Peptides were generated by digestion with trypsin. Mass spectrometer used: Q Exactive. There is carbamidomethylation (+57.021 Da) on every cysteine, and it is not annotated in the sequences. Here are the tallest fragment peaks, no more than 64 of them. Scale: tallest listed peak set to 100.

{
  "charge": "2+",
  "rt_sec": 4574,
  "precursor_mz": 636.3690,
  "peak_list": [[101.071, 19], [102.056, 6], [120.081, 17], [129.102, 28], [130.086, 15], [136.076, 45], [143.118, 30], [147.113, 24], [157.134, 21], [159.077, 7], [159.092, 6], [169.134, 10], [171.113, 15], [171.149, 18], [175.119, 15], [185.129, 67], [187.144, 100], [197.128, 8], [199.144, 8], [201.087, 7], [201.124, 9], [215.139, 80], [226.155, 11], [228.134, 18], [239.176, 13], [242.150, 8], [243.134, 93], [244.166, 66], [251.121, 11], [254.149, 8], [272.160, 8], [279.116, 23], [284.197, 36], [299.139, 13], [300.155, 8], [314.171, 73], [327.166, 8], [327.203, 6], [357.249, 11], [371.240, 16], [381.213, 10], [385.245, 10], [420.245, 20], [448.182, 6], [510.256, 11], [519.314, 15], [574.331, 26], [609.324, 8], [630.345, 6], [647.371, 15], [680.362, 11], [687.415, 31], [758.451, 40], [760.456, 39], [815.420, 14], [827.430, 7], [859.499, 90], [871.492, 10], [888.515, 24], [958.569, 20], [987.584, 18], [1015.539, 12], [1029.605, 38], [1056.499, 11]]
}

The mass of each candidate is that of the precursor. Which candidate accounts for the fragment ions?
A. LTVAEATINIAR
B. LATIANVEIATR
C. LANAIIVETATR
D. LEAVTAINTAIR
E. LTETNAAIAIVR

Pick D, LEAVTAINTAIR.

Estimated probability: 99%
Labelled peaks: 175.12 y1, 574.33 y5, 687.42 y6, 758.45 y7, 859.50 y8, 958.57 y9, 1029.61 y10, 243.13 b2, 314.17 b3, 215.14 a2, 254.15 internal AVT-H2O, 272.16 internal AVT, 300.16 internal EAV, 385.25 internal VTAI, 102.06 imm(E)